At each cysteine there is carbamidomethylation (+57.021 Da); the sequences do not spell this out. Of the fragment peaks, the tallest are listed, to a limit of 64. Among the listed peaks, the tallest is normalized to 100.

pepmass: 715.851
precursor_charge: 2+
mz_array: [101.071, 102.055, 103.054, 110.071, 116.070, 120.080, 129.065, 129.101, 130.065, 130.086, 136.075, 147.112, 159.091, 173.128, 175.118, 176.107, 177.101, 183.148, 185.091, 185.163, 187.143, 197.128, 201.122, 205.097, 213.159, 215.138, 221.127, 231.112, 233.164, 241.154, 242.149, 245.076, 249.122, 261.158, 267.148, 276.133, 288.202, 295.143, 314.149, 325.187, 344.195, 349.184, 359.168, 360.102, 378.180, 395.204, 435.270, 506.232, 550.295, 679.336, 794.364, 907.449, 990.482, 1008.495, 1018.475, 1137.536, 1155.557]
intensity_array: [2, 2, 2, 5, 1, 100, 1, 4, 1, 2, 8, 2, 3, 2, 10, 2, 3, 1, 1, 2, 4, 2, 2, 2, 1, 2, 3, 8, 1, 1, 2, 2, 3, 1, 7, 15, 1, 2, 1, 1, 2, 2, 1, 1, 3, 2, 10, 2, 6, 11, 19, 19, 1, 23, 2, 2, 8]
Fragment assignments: 101.071 = a2+, 102.055 = Imm-E, 120.080 = Imm-F, 129.065 = b2+, 175.118 = y1+, 177.101 = internal GF-CO, 187.143 = internal TL-CO, 197.128 = internal TL-H2O, 205.097 = internal GF, 215.138 = internal TL, 221.127 = internal FT-CO, 231.112 = internal FT-H2O, 233.164 = internal FI-CO, 245.076 = internal DE, 249.122 = internal FT, 261.158 = internal FI, 267.148 = internal FF-CO, 276.133 = b3+, 288.202 = y2+, 295.143 = internal FF, 360.102 = internal DED, 435.270 = y3+, 506.232 = b5-H2O+, 550.295 = y4+, 679.336 = y5+, 794.364 = y6+, 907.449 = y7+, 990.482 = y8-H2O+, 1008.495 = y8+, 1155.557 = y9+
Candidate peptides: {"AGFFTLDEDFIR": "99%"}
Chemical formula: C67H95N15O20
Theoretical neutral mass: 1429.6878 Da
Neutral mass: 1429.687 Da

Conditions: Proteolysis: trypsin. Instrument of acquisition: Q Exactive. Charge deconvolution was applied to those fragments whose charge was readable.